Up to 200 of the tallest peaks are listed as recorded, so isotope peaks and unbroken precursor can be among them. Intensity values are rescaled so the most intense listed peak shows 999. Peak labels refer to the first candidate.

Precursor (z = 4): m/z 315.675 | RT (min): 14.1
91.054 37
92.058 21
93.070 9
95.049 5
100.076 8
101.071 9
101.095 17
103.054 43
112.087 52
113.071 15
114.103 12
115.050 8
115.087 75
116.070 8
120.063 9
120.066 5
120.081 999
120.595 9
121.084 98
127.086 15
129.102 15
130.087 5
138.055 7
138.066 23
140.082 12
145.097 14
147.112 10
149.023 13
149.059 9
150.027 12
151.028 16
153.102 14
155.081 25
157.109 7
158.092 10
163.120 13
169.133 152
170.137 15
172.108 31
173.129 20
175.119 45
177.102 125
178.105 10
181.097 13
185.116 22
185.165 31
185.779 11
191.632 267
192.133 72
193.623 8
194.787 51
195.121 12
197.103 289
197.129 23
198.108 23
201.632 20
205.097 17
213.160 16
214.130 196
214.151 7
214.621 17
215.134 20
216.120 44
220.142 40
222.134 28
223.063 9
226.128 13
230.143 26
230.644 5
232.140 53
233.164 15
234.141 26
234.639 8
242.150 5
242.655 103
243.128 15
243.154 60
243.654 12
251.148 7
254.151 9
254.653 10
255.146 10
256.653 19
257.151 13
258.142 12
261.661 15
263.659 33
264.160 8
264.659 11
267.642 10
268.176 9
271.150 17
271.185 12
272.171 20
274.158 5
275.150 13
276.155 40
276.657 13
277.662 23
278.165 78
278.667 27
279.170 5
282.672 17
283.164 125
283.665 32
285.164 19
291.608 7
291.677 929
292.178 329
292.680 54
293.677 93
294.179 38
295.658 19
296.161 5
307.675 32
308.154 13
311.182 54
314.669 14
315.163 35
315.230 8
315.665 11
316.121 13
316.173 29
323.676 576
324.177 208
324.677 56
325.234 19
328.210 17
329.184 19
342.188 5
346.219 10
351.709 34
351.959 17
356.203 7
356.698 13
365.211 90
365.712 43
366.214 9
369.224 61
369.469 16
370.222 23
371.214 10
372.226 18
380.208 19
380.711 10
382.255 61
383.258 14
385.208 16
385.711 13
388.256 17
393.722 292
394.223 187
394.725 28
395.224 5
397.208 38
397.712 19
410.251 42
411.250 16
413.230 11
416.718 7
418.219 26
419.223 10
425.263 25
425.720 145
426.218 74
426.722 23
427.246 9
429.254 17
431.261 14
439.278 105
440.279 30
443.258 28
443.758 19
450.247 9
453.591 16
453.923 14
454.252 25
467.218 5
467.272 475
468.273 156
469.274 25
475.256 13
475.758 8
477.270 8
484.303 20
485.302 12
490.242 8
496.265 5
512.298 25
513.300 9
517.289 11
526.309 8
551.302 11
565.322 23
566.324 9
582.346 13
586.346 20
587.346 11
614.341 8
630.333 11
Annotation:
175.119  y1 +R
232.140  y2 +G
201.632  y3++ +R(+14.02)
275.150  y4++ +M(+15.99)
323.676  y5++ +P
216.120  y5+++
397.208  y6++ +F
425.720  y7++ +G
475.256  y8++ +V
214.130  b2 +GR
311.182  b3 +P
410.251  b4 +V
467.272  b5 +G
234.141  b5++
614.341  b6 +F
307.675  b6++
356.203  b7++ +P
157.109  y1-H2O
158.092  y1-NH3
582.346  y5-CH4SO
291.677  y5-CH4SO++
365.211  y6-CH4SO++
393.722  y7-CH4SO++
443.258  y8-CH4SO++
197.103  b2-NH3
450.247  b5-NH3
382.255  a4
439.278  a5
586.346  a6
169.133  PV-CO internal
177.102  GF-CO internal
197.129  PV internal
205.097  GF internal
254.151  PVG internal
112.087  imm R-NH3
120.081  imm F
121.084  imm F isotope
170.137  PV-CO internal isotope
178.105  GF-CO internal isotope
198.108  b2-NH3 isotope
215.134  b2 isotope
292.178  y5-CH4SO++ isotope
292.680  y5-CH4SO++ 2nd isotope
324.177  y5++ isotope
324.677  y5++ 2nd isotope
365.712  y6-CH4SO++ isotope
366.214  y6-CH4SO++ 2nd isotope
383.258  a4 isotope
394.223  y7-CH4SO++ isotope
394.725  y7-CH4SO++ 2nd isotope
395.224  y7-CH4SO++ 3rd isotope
397.712  y6++ isotope
411.250  b4 isotope
426.218  y7++ isotope
426.722  y7++ 2nd isotope
440.279  a5 isotope
443.758  y8-CH4SO++ isotope
468.273  b5 isotope
469.274  b5 2nd isotope
475.758  y8++ isotope
587.346  a6 isotope
Assignment: GRPVGFPM(+15.99)R(+14.02)GR - very high, 99%
Molecular formula: C54H90N20O13S
Calculated monoisotopic mass: 1258.6717 Da
Matched intensity: 69%
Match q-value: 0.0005
Species: Homo sapiens

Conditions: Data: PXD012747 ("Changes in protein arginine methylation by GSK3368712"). The analysed material came from Homo sapiens. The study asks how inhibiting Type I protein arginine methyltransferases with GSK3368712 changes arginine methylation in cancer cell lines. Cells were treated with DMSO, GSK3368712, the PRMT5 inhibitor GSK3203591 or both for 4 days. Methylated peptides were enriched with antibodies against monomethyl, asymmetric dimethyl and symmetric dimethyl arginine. Enzyme: trypsin. Note that fragmentation was by HCD.